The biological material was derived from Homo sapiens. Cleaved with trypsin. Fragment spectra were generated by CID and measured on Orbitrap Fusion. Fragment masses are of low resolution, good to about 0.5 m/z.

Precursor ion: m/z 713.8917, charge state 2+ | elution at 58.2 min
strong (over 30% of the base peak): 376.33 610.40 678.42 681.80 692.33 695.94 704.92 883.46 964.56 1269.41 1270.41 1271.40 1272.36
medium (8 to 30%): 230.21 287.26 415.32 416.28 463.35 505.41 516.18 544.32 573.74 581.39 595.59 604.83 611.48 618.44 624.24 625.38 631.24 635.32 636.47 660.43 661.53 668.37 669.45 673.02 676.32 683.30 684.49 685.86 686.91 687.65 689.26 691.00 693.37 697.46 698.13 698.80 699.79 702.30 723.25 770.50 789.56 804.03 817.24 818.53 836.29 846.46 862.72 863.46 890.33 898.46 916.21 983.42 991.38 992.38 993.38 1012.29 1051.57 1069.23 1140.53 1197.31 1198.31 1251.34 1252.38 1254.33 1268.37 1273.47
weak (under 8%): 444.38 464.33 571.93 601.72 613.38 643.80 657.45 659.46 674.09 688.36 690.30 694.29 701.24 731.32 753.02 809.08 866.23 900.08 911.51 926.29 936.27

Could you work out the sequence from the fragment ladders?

The neutral mass of the precursor (m/z 713.8917, 2+) is 1425.769 Da.

Series: y; read from: C-terminus; start: water plus a proton (19.018):
y1 376.33: +357.31 = K(+229.16)
y2 463.35: +87.02 = S
y3 610.40: +147.05 = F
y5 883.46: +273.06 = a gap, perhaps C(+57.02) + L/I, or S + W
y7 1140.53: +257.07 = a gap, perhaps A + W, or C(+57.02) + P, or E + Q, or R + T
Final y -> MH+: 286.25 = G with the terminal +229.16

The b ions, taken from the N-terminus, build up from a proton (1.007):
b1 287.26: +286.25 = G with the terminal +229.16
b2 415.32: +128.06 = Q
b3 544.32: +129.00 = E
b? 964.56: +420.24 = unidentified residues
b? 1051.57: +87.01 = S
Mass difference, last b ion to MH+ minus H2O: 357.20 = K(+229.16)

That gives [+229.1629]-GQE[gap 273.06]FSK[+229.1629]; these steps do not settle the rest.

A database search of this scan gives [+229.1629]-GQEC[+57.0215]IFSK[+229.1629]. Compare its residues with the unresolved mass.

- C[+57.0215]I: calculated 273.115, observed 273.06
The whole peptide comes to 1425.769 Da, against 1425.769 measured.

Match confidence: 0.99
Assigned peaks:
| m/z | ion |
|---|---|
| 287.26 | b1 |
| 376.33 | y1 |
| 415.32 | b2 |
| 463.35 | y2 |
| 464.33 | y2 13C |
| 544.32 | b3 |
| 610.40 | y3 |
| 611.48 | y3 13C |
| 704.92 | precursor-18^2 |
| 883.46 | y5 |
| 964.56 | b6 |
| 1051.57 | b7 |
| 1140.53 | y7 |